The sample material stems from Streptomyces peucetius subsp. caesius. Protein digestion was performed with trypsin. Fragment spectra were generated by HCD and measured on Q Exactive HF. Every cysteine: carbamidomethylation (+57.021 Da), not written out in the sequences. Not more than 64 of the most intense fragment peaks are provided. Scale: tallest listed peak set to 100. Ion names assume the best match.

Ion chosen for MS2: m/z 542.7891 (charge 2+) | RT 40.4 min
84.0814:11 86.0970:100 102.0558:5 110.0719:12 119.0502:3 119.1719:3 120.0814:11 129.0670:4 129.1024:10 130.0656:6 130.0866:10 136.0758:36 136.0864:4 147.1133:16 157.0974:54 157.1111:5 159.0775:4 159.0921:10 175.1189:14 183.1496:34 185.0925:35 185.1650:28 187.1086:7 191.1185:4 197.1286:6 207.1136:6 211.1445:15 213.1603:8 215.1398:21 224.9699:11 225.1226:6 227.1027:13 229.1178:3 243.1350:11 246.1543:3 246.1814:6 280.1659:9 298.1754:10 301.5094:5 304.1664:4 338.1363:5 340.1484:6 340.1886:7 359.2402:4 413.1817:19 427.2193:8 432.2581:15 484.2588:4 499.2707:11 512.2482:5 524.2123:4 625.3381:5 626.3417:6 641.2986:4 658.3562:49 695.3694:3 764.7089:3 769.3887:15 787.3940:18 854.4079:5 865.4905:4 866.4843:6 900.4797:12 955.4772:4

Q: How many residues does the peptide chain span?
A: Residues: 9.

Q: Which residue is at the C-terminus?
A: Residue: lysine (K).

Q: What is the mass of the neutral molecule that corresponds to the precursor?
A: By the relation M = (m/z − 1.00728) × 2, M is 1083.564 Da.

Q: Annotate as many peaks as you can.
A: 84.0814 -> Imm-K-NH3; 86.0970 -> Imm-L/I; 102.0558 -> Imm-E; 129.1024 -> y1-H2O; 130.0866 -> y1-NH3; 147.1133 -> y1; 157.0974 -> a2; 159.0921 -> Imm-W; 183.1496 -> internal PI-CO; 185.0925 -> b2; 211.1445 -> internal PI; 215.1398 -> internal IE-CO; 225.1226 -> internal IE-H2O; 227.1027 -> internal EP; 243.1350 -> internal IE; 246.1814 -> y2; 280.1659 -> b3-H2O; 298.1754 -> b3; 340.1886 -> internal PIE; 413.1817 -> internal PEW; 427.2193 -> b4; 432.2581 -> y3; 499.2707 -> y8++; 512.2482 -> internal PEWV; 658.3562 -> y5; 769.3887 -> y6-H2O; 787.3940 -> y6; 900.4797 -> y7

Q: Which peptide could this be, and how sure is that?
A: SPIEPEWVK (confident, 99%)